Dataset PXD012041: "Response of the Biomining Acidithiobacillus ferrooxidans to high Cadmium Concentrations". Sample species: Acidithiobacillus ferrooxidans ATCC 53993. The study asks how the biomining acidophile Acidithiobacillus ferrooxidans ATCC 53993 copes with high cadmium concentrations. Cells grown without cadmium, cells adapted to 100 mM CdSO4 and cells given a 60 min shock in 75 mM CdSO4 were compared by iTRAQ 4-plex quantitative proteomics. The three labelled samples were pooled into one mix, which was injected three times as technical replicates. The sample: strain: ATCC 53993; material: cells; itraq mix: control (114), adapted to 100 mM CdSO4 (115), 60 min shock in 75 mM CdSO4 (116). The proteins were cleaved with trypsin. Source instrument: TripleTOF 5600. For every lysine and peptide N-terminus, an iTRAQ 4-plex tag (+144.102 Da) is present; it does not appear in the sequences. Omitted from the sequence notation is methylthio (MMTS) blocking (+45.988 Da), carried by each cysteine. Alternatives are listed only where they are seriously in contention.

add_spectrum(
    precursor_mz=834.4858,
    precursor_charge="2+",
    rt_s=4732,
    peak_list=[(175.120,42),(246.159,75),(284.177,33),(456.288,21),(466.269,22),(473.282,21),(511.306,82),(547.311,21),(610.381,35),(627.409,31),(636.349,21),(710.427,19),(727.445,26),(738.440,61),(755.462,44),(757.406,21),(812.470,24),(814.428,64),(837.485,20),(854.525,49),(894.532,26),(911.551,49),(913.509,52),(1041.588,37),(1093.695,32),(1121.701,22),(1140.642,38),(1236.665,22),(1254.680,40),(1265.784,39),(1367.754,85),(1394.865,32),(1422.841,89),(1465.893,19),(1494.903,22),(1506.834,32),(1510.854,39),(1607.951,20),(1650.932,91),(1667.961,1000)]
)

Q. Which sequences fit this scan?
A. RLNVQVGPLTAEAR - 0.99

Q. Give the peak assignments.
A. 175.120 (y(1)), 246.159 (y(2)), 456.288 (b(7)^2), 511.306 (b(3)-17), 610.381 (b(4)-17), 627.409 (b(4)), 738.440 (b(5)-17), 755.462 (b(5)), 757.406 (y(7)), 814.428 (y(8)), 854.525 (b(6)), 894.532 (b(7)-17), 911.551 (b(7)), 913.509 (y(9)), 1041.588 (y(10)), 1093.695 (a(9)), 1121.701 (b(9)), 1140.642 (y(11)), 1236.665 (y(12)-18), 1254.680 (y(12)), 1367.754 (y(13)), 1422.841 (b(12)), 1667.961 (precursor)

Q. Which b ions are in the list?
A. b4, b5, b6, b7, b9 and b12.

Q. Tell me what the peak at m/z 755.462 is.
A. m/z 755.462 is identified as b(5), representing the first 5 residues (RLNVQ), charge 1+.

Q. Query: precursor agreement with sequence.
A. Against the calculated m/z of 834.4873, the error is -1.8 ppm.